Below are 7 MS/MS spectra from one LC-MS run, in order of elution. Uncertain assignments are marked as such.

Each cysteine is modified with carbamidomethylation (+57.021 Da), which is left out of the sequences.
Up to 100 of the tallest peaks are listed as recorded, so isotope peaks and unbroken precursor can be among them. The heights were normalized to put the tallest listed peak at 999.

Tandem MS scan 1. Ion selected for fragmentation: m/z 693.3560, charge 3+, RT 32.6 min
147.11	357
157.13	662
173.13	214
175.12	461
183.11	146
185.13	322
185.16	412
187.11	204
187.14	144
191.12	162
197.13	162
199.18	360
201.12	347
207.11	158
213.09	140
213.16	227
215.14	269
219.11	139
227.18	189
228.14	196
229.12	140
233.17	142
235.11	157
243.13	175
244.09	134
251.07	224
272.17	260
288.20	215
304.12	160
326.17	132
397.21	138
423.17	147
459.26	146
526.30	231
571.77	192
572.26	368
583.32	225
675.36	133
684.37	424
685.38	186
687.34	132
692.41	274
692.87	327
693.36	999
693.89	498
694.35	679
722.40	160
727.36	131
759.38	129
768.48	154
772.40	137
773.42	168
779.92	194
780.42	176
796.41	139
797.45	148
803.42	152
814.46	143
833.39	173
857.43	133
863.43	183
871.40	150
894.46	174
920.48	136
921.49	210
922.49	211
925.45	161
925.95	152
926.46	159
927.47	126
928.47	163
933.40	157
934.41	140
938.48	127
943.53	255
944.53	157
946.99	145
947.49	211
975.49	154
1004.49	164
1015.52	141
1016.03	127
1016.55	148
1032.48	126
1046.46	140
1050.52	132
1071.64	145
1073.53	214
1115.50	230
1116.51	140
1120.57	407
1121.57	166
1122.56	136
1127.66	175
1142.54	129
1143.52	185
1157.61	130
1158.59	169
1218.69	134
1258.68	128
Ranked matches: no peptide assigned
Neutral mass: 2077.046 Da

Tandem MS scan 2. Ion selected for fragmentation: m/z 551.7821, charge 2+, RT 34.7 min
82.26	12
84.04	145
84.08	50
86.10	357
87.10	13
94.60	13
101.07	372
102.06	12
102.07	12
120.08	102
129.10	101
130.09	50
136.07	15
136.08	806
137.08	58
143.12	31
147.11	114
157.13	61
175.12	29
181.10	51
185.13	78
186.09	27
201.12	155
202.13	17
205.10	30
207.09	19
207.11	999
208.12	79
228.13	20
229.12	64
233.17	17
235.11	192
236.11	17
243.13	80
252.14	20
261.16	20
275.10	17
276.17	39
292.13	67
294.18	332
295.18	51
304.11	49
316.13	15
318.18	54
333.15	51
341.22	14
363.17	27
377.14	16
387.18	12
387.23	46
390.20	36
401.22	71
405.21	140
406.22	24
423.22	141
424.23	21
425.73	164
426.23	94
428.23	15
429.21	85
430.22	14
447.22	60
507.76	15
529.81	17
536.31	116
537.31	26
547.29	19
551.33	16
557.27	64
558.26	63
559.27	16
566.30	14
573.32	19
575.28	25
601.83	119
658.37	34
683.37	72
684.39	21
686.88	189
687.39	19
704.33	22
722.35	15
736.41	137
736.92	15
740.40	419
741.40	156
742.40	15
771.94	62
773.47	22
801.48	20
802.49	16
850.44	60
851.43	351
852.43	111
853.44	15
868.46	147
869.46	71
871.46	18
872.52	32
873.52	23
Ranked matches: unknown
Neutral mass: 1101.550 Da

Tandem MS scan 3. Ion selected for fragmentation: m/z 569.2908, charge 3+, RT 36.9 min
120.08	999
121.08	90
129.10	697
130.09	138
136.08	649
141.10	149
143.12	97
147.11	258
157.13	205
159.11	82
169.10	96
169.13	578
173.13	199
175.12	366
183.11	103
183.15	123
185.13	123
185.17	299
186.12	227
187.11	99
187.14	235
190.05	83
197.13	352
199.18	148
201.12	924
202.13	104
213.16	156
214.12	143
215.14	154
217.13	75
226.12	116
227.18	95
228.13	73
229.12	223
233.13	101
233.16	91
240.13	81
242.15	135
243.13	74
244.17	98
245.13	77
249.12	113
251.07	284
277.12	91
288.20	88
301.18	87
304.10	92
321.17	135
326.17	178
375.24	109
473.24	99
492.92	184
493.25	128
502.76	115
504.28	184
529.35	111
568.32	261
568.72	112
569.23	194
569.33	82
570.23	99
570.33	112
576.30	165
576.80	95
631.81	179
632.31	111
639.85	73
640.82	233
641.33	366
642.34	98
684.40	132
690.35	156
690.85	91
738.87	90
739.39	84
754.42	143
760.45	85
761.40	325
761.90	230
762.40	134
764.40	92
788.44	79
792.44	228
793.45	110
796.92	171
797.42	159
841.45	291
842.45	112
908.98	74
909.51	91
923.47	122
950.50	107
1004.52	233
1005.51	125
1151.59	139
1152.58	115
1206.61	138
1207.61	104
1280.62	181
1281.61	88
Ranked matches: unassigned
Neutral mass: 1704.851 Da

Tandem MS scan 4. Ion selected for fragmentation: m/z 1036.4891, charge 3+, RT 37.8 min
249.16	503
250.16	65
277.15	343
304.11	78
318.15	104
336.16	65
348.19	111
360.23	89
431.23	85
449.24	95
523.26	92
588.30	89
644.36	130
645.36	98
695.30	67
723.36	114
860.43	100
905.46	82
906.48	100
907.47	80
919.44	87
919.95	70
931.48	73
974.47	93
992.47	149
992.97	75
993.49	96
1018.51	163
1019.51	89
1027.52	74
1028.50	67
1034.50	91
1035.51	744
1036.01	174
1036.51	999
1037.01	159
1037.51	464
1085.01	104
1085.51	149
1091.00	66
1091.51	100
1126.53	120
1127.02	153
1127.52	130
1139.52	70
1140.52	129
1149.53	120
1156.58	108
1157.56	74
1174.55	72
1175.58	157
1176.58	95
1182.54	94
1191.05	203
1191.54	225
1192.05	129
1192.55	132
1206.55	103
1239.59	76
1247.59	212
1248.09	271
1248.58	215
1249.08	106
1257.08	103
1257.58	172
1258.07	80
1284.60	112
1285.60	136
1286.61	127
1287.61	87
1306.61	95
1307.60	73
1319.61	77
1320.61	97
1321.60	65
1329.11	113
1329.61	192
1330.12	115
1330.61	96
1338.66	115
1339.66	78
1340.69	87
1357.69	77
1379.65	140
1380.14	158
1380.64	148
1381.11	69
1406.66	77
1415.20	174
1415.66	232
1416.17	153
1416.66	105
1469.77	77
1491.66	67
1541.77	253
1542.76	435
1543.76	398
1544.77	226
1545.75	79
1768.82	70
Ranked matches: unidentified
Neutral mass: 3106.445 Da

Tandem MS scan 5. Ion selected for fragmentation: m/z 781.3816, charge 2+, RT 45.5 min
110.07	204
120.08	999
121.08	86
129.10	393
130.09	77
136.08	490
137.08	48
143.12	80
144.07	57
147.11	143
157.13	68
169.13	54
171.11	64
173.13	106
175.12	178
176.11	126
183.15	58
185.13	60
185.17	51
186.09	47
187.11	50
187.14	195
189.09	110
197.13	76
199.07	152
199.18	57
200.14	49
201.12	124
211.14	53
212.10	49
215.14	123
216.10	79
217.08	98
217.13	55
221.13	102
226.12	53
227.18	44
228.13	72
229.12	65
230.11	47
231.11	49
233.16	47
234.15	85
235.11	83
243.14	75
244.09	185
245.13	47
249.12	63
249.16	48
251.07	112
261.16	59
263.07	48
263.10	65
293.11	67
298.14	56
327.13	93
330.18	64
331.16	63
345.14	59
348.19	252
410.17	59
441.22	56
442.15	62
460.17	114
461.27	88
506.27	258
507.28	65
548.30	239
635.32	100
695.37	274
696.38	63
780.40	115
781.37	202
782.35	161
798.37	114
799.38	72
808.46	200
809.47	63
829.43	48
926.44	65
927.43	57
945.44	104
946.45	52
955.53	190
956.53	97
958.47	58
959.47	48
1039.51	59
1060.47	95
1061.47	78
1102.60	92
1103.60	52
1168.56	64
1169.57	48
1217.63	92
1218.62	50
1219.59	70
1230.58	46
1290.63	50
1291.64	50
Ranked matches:
* QDTDKSRINDNQK (confidence 50%)
Neutral mass: 1560.749 Da
Assignments:
129.10  y1-18
130.09  y1-17
147.11  y1
216.10  a2
244.09  b2
327.13  b3-18
345.14  b3
442.15  b4-18
460.17  b4
1102.60  y9
1103.60  y9+i
1217.63  y10
1218.62  y10+i
Probably co-isolated: FTVDCTHPVEDGIM(+15.99)DVANFEQFLHER [z=4] - y1 175.12, b2 249.12, b3 348.19, y3 441.22, y6 829.43, y7 958.47, y9 1219.59

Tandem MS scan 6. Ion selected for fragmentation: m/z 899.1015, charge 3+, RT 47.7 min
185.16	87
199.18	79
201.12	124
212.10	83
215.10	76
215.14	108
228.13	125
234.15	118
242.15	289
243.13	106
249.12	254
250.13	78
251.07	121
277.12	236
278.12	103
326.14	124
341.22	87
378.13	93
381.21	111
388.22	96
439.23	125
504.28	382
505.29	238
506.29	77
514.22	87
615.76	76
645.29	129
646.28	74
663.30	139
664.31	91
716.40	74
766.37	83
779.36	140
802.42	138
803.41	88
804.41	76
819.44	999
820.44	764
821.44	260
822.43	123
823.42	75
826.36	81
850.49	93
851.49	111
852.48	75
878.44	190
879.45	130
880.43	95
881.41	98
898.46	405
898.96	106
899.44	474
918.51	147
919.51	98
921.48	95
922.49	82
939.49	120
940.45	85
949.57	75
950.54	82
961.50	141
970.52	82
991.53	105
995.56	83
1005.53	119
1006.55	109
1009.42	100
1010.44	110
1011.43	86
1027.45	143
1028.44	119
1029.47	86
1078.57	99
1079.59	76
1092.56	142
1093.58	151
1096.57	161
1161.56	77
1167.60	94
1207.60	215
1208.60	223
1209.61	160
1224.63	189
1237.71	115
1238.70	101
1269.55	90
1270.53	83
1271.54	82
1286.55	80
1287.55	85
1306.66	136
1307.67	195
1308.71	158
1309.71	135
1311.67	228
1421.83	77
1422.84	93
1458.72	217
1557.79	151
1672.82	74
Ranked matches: not identified
Neutral mass: 2694.283 Da
A peptide near this m/z would explain some peaks: IQVFSGAGDYLSLFGPK [z=2] - b2 242.15, b3 341.22, y10 1096.57, y11 1167.60, y12 1224.63, y13 1311.67, y14 1458.72, y15 1557.79

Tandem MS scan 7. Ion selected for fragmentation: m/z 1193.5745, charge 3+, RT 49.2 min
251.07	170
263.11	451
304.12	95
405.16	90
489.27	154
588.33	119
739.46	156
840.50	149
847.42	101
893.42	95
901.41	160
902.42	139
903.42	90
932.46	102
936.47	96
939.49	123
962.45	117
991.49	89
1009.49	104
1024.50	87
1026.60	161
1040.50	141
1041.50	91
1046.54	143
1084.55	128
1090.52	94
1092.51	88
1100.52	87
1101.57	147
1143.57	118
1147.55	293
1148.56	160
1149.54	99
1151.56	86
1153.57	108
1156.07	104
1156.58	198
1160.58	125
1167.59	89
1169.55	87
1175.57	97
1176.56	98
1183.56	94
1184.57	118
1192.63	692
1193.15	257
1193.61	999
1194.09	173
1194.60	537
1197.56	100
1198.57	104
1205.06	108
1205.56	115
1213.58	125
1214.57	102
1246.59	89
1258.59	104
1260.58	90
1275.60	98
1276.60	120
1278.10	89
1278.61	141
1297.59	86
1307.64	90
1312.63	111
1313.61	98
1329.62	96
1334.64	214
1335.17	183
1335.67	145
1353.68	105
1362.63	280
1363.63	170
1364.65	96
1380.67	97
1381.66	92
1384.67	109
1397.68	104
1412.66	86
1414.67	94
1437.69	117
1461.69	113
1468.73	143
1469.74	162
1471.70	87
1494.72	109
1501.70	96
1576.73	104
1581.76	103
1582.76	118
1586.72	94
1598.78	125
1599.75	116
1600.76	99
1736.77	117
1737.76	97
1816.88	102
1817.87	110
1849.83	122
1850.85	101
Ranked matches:
* VSLDYSFVLEDGYGYESDVSDLVSVTPKPELR (confidence 60%)
Neutral mass: 3577.702 Da
Assignments:
739.46  y6
840.50  y7
893.42  b8-18
1026.60  y9
1147.55  y21-17^2
1153.57  b10
1156.07  y21^2
1213.58  y22^2
1278.10  y23^2
1307.64  b12-18
1334.64  y24^2
1581.76  b29^2
1582.76  y28^2

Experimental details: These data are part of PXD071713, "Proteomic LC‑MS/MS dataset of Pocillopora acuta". organism=Pocillopora acuta. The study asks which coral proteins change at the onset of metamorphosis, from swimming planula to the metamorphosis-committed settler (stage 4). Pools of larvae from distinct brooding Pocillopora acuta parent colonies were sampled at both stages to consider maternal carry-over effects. Conditions of this sample: material: whole larvae (pool of 10); time: planula larva. Proteolytic enzyme: trypsin. Measured on Q Exactive HF (HCD).